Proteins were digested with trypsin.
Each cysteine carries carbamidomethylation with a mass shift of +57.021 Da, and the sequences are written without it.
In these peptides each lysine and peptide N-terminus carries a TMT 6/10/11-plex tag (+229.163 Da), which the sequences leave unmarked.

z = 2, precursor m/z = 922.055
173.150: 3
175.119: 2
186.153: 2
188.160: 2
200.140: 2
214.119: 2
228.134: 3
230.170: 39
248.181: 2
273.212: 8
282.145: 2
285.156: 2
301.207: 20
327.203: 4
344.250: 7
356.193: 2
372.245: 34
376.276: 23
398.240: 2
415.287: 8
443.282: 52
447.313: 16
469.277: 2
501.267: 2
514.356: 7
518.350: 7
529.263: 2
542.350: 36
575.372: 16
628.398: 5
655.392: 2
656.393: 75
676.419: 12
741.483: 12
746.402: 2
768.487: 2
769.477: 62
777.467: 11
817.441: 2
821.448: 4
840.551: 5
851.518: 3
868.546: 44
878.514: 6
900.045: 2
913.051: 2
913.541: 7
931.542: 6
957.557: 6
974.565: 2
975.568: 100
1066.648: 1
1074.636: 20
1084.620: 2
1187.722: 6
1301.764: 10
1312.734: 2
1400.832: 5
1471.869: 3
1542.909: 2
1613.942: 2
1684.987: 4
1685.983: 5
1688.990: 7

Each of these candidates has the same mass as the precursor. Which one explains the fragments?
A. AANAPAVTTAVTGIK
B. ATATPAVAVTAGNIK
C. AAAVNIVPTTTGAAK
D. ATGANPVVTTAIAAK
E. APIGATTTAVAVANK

C
The matched b and y ions number 5 for A, 3 for B, 22 for C, 5 for D and 3 for E.

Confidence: 0.99
Interpreted peaks:
  200.140 NI-CO internal
  214.119 VN internal
  228.134 NI internal
  230.170 intact tag
  273.212 a1
  285.156 AVN internal
  301.207 b1
  327.203 VNI internal
  344.250 a2
  356.193 AAVN internal
  372.245 b2
  376.276 y1
  398.240 AVNI internal
  415.287 a3
  443.282 b3
  447.313 y2
  514.356 a4
  518.350 y3
  529.263 PTTTGA internal
  542.350 b4
  575.372 y4
  628.398 a5
  656.393 b5
  676.419 y5
  741.483 a6
  769.477 b6
  777.467 y6
  840.551 a7
  851.518 b7-NH3
  868.546 b7
  878.514 y7
  913.051 p-H2O++
  913.541 p-NH3++
  957.557 y8-H2O
  975.568 y8
  1066.648 b9
  1074.636 y9
  1187.722 y10
  1301.764 y11
  1400.832 y12
  1471.869 y13
  1542.909 y14